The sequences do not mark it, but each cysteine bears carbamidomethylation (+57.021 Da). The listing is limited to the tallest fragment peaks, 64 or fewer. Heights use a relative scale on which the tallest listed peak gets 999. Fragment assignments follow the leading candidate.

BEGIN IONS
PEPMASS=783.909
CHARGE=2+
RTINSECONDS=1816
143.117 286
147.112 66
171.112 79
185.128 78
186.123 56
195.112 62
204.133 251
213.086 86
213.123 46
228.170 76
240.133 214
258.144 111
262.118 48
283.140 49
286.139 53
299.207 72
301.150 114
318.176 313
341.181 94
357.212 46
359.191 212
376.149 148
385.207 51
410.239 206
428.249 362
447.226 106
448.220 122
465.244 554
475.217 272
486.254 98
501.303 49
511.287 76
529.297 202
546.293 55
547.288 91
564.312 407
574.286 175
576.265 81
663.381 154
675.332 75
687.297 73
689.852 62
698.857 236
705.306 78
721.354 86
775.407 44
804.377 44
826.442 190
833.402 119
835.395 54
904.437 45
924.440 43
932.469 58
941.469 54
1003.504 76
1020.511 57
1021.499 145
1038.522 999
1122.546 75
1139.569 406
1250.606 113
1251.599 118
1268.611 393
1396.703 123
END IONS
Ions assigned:
ion	m/z
a2	143.117
y1	147.112
b2	171.112
y2-H2O	186.123
y2	204.133
PD internal	213.086
VK internal	228.170
KE-H2O internal	240.133
KE internal	258.144
FN internal	262.118
b3	299.207
y3-NH3	301.150
y3	318.176
KET-H2O internal	341.181
VKE internal	357.212
KET internal	359.191
PDY internal	376.149
b4-H2O	410.239
b4	428.249
y4-NH3	448.220
y4	465.244
PDYV internal	475.217
a5	501.303
b5-H2O	511.287
b5	529.297
y5-NH3	547.288
y5	564.312
PDYVV internal	574.286
y6	663.381
y12-H2O^2	689.852
y12^2	698.857
PDYVVF internal	721.354
y7	826.442
b8	904.437
y8-NH3	924.440
y8	941.469
b9	1003.504
y9-H2O	1020.511
y9-NH3	1021.499
y9	1038.522
y10-NH3	1122.546
y10	1139.569
y11-H2O	1250.606
y11-H2O 13C	1251.599
y11	1268.611
y12	1396.703
Peptide call: AVKETPDYVVFNGK
Posterior probability: 0.99
Calculated mass: 1565.8090 Da
Cleavages seen: 12 of 13
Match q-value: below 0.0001
Protein: Copper-containing nitrite reductase (Fjoh_2418, A5FH74)
Residues: 218-231
Taxon: Flavobacterium johnsoniae

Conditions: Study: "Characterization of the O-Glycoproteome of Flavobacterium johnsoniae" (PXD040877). Species of origin: Flavobacterium johnsoniae UW101. Recorded for this sample: strain: UW101; extract: SDS-PAGE gel bands, trypsin digest. The digest was prepared with trypsin. Measurements were performed with Orbitrap Fusion Lumos as the instrument.